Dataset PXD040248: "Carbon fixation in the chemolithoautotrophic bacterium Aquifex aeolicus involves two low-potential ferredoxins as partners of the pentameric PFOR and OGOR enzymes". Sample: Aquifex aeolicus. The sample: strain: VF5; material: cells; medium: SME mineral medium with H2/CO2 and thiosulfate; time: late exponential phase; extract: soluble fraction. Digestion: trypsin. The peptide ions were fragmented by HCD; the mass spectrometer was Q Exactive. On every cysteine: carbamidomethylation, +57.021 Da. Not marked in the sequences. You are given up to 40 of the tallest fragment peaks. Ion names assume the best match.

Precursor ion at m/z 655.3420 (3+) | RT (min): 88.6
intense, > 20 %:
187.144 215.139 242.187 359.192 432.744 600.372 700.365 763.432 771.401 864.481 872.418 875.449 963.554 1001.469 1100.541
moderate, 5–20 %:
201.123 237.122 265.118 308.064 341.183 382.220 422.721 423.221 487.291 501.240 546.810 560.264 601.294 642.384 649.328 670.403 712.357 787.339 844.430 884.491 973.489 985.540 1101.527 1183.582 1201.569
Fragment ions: 359.192 is y3 +PDK, 487.291 is y4 +K, 600.372 is y5 +L, 763.432 is y6 +Y, 382.220 is y6(2+), 864.481 is y7 +T, 432.744 is y7(2+), 963.554 is y8 +V, 875.449 is y14(2+), 215.139 is b2 +TL, 872.418 is b7, 1001.469 is b8 +E, 501.240 is b8(2+), 1100.541 is b9 +V, 1201.569 is b10 +T, 601.294 is b10(2+), 341.183 is y3-18, 1183.582 is b10-18, 187.144 is a2, 844.430 is a7, 649.328 is prec-18(3+), 201.123 is internal VT, 237.122 is internal TY-28, 242.187 is internal LK, 265.118 is internal TY
Assignment: TLEREGWEVTYLKPDK
Certainty: high, 99%
Mods: none
Calculated monoisotopic mass: 1963.0051 Da
Backbone bonds with an ion: 8 of 15
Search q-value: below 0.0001
Protein: cysteine desulfurase (nifS2, O66947)
Residues: 117-132
Taxon: Aquifex aeolicus